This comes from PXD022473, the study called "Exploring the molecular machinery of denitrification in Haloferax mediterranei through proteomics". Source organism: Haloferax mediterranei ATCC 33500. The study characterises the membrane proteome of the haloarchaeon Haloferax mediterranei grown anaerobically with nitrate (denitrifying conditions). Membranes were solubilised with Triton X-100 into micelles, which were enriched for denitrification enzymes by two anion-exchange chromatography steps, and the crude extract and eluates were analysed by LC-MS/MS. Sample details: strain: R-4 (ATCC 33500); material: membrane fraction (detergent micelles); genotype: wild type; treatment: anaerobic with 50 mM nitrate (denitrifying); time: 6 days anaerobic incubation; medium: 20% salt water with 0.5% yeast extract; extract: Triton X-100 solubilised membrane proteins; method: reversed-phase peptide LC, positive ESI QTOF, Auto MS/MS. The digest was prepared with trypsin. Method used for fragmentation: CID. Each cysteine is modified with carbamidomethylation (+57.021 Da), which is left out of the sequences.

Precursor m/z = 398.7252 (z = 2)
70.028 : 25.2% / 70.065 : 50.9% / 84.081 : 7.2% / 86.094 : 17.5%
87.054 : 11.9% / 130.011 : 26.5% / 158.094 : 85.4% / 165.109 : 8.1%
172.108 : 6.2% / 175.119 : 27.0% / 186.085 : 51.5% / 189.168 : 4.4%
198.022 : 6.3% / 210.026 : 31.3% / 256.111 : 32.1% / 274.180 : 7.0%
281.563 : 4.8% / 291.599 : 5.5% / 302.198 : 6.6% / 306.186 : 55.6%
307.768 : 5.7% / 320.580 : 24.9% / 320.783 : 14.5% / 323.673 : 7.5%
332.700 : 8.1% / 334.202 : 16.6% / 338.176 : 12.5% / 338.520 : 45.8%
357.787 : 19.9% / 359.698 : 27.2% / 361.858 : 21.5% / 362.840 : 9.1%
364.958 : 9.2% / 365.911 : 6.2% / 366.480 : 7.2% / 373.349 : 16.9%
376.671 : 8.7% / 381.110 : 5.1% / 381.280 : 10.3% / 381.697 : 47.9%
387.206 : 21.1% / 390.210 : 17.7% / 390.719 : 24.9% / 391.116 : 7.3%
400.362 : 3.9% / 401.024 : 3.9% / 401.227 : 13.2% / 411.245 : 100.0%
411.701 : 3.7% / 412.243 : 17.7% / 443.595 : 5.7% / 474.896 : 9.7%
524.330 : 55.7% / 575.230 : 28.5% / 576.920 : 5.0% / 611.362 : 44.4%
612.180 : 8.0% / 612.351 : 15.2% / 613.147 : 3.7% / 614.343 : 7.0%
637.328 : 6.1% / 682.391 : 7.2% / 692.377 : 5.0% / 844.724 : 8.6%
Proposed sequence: NASIHVR
Certainty: 98%
Modifications: none
Monoisotopic mass: 795.4351 Da
Explained intensity: 39%
Bonds covered: 5 of 6
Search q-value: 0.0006
Peak labels:
86.094  imm(L/I)
158.094  a2
175.119  y1
186.085  b2
306.186  y5 2+
332.700  y6-H2O 2+
390.210  parent-NH3 2+
411.245  y3
524.330  y4
611.362  y5
682.391  y6